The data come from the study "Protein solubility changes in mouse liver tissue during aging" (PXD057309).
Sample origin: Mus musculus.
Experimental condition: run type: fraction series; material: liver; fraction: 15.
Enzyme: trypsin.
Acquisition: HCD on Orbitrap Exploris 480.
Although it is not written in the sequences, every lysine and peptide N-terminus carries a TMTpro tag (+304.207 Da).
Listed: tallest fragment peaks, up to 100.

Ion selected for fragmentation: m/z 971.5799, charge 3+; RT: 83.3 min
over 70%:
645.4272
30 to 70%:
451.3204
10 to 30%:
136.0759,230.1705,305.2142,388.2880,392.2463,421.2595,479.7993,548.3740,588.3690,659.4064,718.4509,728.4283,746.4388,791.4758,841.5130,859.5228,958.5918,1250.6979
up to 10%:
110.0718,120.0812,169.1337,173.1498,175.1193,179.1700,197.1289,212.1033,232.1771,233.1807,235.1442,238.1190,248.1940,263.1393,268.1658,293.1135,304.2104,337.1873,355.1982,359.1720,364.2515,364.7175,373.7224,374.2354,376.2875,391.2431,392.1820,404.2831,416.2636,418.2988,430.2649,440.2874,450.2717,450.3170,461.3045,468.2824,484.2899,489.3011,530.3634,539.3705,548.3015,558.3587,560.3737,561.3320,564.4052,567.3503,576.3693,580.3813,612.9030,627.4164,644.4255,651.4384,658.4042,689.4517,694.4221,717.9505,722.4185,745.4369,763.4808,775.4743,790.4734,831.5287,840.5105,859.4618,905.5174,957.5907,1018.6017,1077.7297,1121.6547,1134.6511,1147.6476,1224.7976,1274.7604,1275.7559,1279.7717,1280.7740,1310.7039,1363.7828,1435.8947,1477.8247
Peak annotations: 451.3204 y1 +K, 548.3740 y2 +P, 645.4272 y3 +P, 1077.7297 y4 +K, 539.3705 y4++, 1224.7976 y5 +F, 612.9030 y5++, 1435.8947 y7 +PN, 718.4509 y7++, 775.4743 y8++ +N, 392.2463 b1 +S, 489.3011 b2 +P, 588.3690 b3 +V, 659.4064 b4 +A, 746.4388 b5 +S, 859.5228 b6 +I, 958.5918 b7 +V, 1121.6547 b8 +Y, 1250.6979 b9 +E, 1363.7828 b10 +L, 1477.8247 b11 +N, 1134.6511 b15++, 530.3634 y2-H2O, 627.4164 y3-H2O, 1018.6017 y12-H2O++, 728.4283 b5-H2O, 841.5130 b6-H2O, 364.2515 a1, 461.3045 a2, 560.3737 a3, 831.5287 a6, 169.1337 PV-CO internal, 197.1289 PV internal, 212.1033 NP internal, 235.1442 VY-CO internal, 263.1393 VY internal, 268.1658 PVA internal, 293.1135 YE internal, 355.1982 PVAS internal, 359.1720 PNF internal, 392.1820 VYE internal, 468.2824 PVASI internal, 567.3503 PVASIV internal, 580.3813 FK internal, 694.4221 NFK internal, 791.4758 PNFK internal, 120.0812 imm(F), 136.0759 imm(Y), 305.2142 cleaved tag
Interpretation: SPVASIVYELNPNFKPPK (prob. 0.99)
Mods: only the fixed ones
Chemical formula: C118[13C]21H221N25[15N]6O35
Calculated monoisotopic mass: 2911.6993 Da
Matched intensity: 72%
Bonds covered: 16 of 17
Protein match: Asparagine--tRNA ligase, cytoplasmic (Nars1, Q8BP47)
Position in protein: 379-396
Observed mass: 2911.718 Da